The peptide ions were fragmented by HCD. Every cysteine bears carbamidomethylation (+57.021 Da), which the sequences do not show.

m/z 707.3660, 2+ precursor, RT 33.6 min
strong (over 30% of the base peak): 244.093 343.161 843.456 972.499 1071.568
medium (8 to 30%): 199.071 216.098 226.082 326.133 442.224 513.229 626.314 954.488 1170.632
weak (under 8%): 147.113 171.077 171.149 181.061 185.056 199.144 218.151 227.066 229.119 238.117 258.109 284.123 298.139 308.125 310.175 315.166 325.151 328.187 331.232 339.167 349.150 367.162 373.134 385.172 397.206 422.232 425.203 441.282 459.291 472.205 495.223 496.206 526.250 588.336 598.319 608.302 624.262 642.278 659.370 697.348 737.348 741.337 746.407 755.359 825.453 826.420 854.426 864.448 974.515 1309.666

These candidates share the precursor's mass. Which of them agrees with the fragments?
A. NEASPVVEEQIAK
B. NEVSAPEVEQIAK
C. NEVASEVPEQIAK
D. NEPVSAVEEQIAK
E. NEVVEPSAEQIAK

It's E: NEVVEPSAEQIAK.

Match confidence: 0.99
Fragment matches: 147.113 is y1, 218.151 is y2, 331.232 is y3, 459.291 is y4, 588.336 is y5, 659.370 is y6, 746.407 is y7, 843.456 is y8, 422.232 is y8(2+), 972.499 is y9, 1071.568 is y10, 1170.632 is y11, 244.093 is b2, 343.161 is b3, 442.224 is b4, 755.359 is b7, 441.282 is y4-H2O, 825.453 is y8-H2O, 826.420 is y8-NH3, 954.488 is y9-H2O, 226.082 is b2-H2O, 227.066 is b2-NH3, 325.151 is b3-H2O, 326.133 is b3-NH3, 425.203 is b4-NH3, 737.348 is b7-H2O, 216.098 is a2, 315.166 is a3, 171.149 is VV-CO internal, 199.144 is VV internal, 229.119 is EV internal, 258.109 is EQ internal, 310.175 is EVV-H2O internal, 328.187 is EVV internal, 385.172 is EPSA internal, 513.229 is PSAEQ internal, 626.314 is PSAEQI internal